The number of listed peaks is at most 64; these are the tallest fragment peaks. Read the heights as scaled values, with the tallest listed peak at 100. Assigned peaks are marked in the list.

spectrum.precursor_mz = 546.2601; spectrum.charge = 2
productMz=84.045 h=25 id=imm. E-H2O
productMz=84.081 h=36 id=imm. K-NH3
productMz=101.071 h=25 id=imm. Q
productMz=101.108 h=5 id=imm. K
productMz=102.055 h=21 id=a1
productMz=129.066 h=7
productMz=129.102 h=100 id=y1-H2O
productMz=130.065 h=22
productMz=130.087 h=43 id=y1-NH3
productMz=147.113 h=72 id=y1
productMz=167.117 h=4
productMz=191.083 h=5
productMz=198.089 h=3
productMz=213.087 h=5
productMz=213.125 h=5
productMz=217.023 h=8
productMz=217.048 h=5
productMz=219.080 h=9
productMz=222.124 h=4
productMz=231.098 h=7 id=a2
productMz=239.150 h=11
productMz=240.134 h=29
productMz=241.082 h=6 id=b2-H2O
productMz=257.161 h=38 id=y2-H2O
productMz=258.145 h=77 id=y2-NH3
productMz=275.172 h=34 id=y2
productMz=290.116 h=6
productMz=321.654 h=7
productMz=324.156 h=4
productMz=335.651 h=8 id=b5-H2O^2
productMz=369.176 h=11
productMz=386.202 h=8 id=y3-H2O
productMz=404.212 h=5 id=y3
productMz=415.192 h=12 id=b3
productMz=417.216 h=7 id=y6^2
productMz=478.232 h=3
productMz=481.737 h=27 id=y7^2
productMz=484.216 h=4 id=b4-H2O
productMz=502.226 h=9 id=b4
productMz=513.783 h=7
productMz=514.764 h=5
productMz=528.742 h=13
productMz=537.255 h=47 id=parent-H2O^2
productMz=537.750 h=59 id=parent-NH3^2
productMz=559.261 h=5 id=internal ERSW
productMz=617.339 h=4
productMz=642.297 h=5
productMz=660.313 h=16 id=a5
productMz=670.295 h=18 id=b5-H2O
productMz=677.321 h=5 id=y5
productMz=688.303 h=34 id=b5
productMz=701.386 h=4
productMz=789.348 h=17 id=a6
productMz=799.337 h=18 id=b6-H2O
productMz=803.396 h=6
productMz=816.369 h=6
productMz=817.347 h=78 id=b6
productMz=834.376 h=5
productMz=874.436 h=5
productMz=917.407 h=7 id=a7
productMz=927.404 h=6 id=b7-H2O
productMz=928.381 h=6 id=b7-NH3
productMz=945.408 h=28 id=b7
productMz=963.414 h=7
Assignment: EERSWEQK (almost certain, 99%)
Modified residues: none
Theoretical neutral mass: 1090.5043 Da
Precursor mass error: +1.2 ppm
Share of listed intensity explained: 81%
Bond coverage: 7 of 7
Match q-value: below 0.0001
Protein: Hsp90 co-chaperone Cdc37 (Cdc37, Q61081)
Measured neutral mass: 1090.506 Da
Order not fixed by the main ion series: none
Probable second peptide in the scan: M[Oxidation]AAADSVQQR (2+), giving 219.080 (b2); 290.116 (b3); 617.339 (y5); 803.396 (y7); 874.436 (y8)

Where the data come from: Derived from Mus musculus. Recorded for this sample: strain: NRAS-mutated mouse melanoma cells; material: cultured melanoma cells; medium: HAM F-12 with 10% fetal bovine serum; extract: anti-ARAF immunoprecipitation, on-bead tryptic digest. The peptides come from proteins digested with trypsin. Mass spectrometer Q Exactive HF-X, fragmentation HCD.